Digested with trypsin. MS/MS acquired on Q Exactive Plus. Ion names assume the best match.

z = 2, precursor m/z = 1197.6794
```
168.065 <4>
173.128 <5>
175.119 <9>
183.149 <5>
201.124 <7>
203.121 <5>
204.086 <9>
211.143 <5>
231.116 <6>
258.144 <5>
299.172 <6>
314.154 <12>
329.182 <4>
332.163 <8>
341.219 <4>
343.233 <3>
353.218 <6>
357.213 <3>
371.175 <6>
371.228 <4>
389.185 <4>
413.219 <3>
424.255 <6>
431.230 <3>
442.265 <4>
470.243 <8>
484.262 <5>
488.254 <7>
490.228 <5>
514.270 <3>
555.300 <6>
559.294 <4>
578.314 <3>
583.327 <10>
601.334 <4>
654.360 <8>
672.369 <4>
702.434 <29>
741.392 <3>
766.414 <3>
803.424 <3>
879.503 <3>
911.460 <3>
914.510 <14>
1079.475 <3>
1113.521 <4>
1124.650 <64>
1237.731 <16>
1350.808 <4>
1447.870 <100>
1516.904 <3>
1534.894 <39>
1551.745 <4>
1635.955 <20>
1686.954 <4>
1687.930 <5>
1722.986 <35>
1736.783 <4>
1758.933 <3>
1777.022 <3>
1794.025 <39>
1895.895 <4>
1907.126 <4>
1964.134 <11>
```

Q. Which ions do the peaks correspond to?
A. y1 +R (175.119), y6 (702.434), y8 +PD (914.510), y10 +PL (1124.650), y11 +L (1237.731), y12 +I (1350.808), y13 +P (1447.870), y14 +S (1534.894), y15 +T (1635.955), y16 +S (1722.986), y17 +A (1794.025), y18 +I (1907.126), y19 +G (1964.134), b2 +MV (231.116), b3 +T (332.163), b4 +V (431.230), b5 +G (488.254), b6 +I (601.334), b7 +A (672.369), y14-H2O (1516.904), y17-NH3 (1777.022), b3-H2O (314.154), b4-H2O (413.219), b5-H2O (470.243), b6-H2O (583.327), b7-H2O (654.360), b8-H2O (741.392), a2 (203.121), internal VT-CO (173.128), internal PI-CO (183.149), internal VT (201.124), internal PI (211.143), internal TVG (258.144), internal GIAS (329.182), internal VGIA (341.219), internal VTVG (357.213), internal TVGI (371.228)

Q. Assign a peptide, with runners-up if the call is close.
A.
* MVTVGIASTSPILPLPDVMLLAR (high, 98%)

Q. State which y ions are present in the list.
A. y1, y6, y8, y10, y11, y12, y13, y14, y15, y16, y17, y18 and y19.

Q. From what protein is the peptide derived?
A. Golgi associated RAB2 interactor family member 3 (GARIN3, A0AC11CAZ1), residues 69 to 91; the same sequence is also encoded elsewhere (other genes: 2).

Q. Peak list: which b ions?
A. b2, b3, b4, b5, b6 and b7.

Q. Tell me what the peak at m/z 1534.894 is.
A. The identity of the m/z 1534.894 peak is y14: the last 14 residues (SPILPLPDVMLLAR), charge 1+.